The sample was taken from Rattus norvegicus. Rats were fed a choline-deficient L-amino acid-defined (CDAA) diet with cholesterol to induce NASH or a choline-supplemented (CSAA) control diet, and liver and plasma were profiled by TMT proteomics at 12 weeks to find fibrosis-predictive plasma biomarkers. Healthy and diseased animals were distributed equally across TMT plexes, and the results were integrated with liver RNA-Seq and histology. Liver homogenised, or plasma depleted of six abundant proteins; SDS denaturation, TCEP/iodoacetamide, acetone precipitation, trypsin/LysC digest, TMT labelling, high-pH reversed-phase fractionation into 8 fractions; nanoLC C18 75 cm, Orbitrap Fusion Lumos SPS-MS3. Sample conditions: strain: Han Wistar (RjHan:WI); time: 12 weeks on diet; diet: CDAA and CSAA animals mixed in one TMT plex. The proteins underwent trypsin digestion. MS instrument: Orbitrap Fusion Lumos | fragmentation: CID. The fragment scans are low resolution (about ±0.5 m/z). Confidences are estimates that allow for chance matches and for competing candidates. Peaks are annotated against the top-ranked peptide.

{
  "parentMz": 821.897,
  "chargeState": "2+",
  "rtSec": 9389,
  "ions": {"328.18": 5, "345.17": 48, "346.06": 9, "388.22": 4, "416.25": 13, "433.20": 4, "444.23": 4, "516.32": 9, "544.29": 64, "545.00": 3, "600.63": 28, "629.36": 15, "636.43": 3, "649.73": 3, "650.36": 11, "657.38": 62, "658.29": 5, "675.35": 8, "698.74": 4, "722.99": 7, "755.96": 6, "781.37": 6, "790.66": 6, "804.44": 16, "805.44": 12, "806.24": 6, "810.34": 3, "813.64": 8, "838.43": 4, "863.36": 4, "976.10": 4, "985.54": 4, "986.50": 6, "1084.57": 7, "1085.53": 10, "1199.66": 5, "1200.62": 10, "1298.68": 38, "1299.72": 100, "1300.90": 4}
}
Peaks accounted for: y3 +PND (345.17), y4 +V (444.23), y7 +FVD (805.44), y12 (1298.68), b6 (838.43), b7 +F (985.54), b8 +V (1084.57), b9 +D (1199.66), b9++ (600.63), y3-NH3 (328.18), b4-H2O (636.43)
Assignment: (+229.16)-DHGDLAFVDVPND (confidence 99%)
Mods: a TMT 6/10/11-plex tag on the N-terminus
Calculated monoisotopic mass: 1641.7838 Da
Share of listed intensity explained: 28%
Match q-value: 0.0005
From protein: Arginase-1 (Arg1, P07824)
Taxon: Rattus norvegicus
Specificity: one end was not made by the enzyme
Order taken from the database: H2-A6, P11-D13